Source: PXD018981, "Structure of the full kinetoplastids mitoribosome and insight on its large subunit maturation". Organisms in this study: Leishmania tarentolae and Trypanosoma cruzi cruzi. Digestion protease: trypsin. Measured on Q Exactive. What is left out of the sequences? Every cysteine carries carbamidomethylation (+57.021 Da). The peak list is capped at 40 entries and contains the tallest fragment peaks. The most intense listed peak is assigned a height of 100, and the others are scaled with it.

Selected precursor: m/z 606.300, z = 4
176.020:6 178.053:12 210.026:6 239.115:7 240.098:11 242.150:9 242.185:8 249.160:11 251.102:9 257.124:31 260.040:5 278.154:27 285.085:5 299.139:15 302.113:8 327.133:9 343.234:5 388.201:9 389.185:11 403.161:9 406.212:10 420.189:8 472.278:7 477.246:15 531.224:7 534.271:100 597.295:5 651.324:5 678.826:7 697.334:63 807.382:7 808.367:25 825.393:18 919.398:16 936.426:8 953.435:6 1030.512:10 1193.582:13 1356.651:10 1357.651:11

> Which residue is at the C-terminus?
Lysine, K.

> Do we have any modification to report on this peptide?
No modification to report.

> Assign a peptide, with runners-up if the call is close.
KLTEKEWDYYIQQYGAQMK [very strong]

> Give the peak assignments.
y5	534.27
y6	697.33
int(QQ)	257.12
y2	278.15
y7-NH3	808.37
y7	825.39
int(YY-CO)	299.14
y4	477.25
b9	1193.58
y3-NH3	389.19
b10 isotope	1357.65
y3	406.21
b8	1030.51
b10	1356.65
int(IQ)	242.15
y3-H2O	388.20
int(YY)	327.13
int(QQY)	420.19
int(WD)	302.11
y8-NH3	936.43
b2	242.19
b10 2+	678.83
b4	472.28
b3	343.23
b9 2+	597.30

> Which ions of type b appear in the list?
b2, b3, b4, b8, b9 and b10.